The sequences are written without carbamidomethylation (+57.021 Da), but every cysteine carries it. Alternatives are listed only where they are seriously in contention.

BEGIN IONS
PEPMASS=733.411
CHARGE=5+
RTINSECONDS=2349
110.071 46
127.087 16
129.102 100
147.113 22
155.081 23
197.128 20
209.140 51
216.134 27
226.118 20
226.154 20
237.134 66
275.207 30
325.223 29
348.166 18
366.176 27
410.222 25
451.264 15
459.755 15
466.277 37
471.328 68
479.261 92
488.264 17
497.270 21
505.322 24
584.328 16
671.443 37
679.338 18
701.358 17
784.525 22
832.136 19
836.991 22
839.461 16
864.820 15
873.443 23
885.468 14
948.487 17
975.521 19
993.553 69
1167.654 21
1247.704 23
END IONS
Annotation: 129.10 = y1-H2O | 479.26 = b4 | 993.55 = y18++ | 471.33 = y4 | 237.13 = b2 | 209.14 = a2 | 110.07 = imm(H) | 671.44 = y6 | 275.21 = y2 | 325.22 = internal PVK | 216.13 = internal SK | 366.18 = b3 | 410.22 = b7++ | 505.32 = y9++ | 1247.70 = y23++ | 155.08 = internal GP | 836.99 = y15++ | 784.53 = y7 | 147.11 = y1 | 497.27 = internal PKDVG | 226.12 = internal PQ | 197.13 = internal PV | 226.15 = internal PK | 832.14 = y23+++ | 975.52 = b9 | 348.17 = b3-H2O | 488.26 = b9++ | 127.09 = internal GP-CO | 839.46 = b16++ | 459.76 = b8++ | 451.26 = a4 | 885.47 = b25+++
Ranking:
1. HVEIPKDVGPPPPVSKPSEPRPSPEPQISIPVKK [90%]
Molecular formula: C167H272N44O48
Theoretical neutral mass: 3662.0196 Da
Explained intensity: 86%
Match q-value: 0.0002
Protein: Pyruvate dehydrogenase protein X component, mitochondrial (PDHX, O00330)
Measured neutral mass: 3662.019 Da
Order not fixed by the main ion series: H1-V2, P5-D7, P12-K16, P17-E19, P20-E25, P26-Q27, S29-I30, P31-V32

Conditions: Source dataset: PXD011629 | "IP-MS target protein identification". Antibody cross-linked to CNBr-activated Sepharose 4B, pull-down from membrane or nuclear extracts; target band excised from Coomassie-stained SDS-PAGE, in-gel digested; LC-MS/MS on Q Exactive or LTQ Orbitrap Velos. Sample details: material: SDS-PAGE gel band of immunoprecipitate; treatment: immunoprecipitation with monoclonal antibody; extract: antibody pull-down, in-gel digest. Digestion: trypsin. Peptides were fragmented with HCD.